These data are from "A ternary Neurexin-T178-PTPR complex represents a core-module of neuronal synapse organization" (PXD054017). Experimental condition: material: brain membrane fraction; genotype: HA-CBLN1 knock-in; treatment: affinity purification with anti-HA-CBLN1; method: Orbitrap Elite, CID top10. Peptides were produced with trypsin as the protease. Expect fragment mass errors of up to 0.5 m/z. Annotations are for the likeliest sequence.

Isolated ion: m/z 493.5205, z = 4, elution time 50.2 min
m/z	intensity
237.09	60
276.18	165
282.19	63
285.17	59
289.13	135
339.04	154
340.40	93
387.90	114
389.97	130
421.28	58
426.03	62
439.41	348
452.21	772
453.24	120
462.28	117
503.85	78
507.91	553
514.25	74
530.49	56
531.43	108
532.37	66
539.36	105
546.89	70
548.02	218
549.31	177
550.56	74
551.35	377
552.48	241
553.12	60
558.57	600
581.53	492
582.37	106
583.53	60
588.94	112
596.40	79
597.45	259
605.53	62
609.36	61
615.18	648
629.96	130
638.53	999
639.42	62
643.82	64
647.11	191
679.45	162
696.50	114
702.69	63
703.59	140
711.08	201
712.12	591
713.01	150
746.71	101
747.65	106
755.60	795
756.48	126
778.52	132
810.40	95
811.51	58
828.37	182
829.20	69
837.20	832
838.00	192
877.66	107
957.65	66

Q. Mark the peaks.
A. 289.13 = y2 | 452.21 = y3 | 551.35 = y4 | 276.18 = y4 2+ | 679.45 = y5 | 340.40 = y5 2+ | 778.52 = y6 | 389.97 = y6 2+ | 877.66 = y7 | 439.41 = y7 2+ | 507.91 = y8 2+ | 339.04 = y8 3+ | 581.53 = y9 2+ | 387.90 = y9 3+ | 638.53 = y10 2+ | 712.12 = y11 2+ | 755.60 = y12 2+ | 837.20 = y13 2+ | 558.57 = y13 3+ | 615.18 = y15 3+ | 462.28 = b4 | 549.31 = b5 | 696.50 = b6 | 810.40 = b7 | 548.02 = b9 2+ | 597.45 = b10 2+ | 647.11 = b11 2+ | 711.08 = b12 2+ | 282.19 = b3-NH3 | 453.24 = y3 iso1 | 811.51 = b7 iso1

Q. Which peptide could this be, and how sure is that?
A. KGIYSFNFHVVKVYNR
ID confidence: confident

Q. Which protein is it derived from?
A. Cerebellin-1 (Cbln1, Q9R171, Mus musculus), residues 109 to 124; the same sequence is also encoded elsewhere (other genes: 1).